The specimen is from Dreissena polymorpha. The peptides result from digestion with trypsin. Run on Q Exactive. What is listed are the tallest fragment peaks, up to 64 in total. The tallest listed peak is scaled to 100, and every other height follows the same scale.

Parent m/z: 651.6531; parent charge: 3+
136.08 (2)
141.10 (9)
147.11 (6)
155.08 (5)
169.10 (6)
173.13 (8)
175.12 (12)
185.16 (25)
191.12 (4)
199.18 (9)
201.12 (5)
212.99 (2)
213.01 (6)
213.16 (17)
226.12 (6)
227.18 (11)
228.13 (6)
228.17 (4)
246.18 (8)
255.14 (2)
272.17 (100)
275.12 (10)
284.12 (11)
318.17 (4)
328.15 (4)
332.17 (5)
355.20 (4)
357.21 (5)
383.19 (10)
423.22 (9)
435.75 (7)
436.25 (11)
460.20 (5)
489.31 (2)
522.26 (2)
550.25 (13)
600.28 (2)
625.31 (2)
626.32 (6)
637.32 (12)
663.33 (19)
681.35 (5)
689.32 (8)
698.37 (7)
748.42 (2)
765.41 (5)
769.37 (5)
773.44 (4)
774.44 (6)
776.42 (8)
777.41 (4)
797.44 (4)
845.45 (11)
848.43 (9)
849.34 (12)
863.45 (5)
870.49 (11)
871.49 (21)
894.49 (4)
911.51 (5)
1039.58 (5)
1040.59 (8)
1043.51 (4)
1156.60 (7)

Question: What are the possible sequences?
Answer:
- HHAGFLISLQC[+57.0215]GGSTDPR	99%

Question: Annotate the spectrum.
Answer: 175.12 [y1], 255.14 [y2-NH3], 272.17 [y2], 275.12 [b2], 328.15 [b3-H2O], 332.17 [b6(2+)], 423.22 [b8-H2O(2+)], 522.26 [a5], 550.25 [b5], 663.33 [b6], 689.32 [y7], 776.42 [b7], 845.45 [b8-H2O], 849.34 [y8], 863.45 [b8]
Looks chimeric with: DKLNNLVLYDKPTYEK [z=3] - 147.11 [y1], 357.21 [b3], 637.32 [y5], 765.41 [y6], 1043.51 [y8]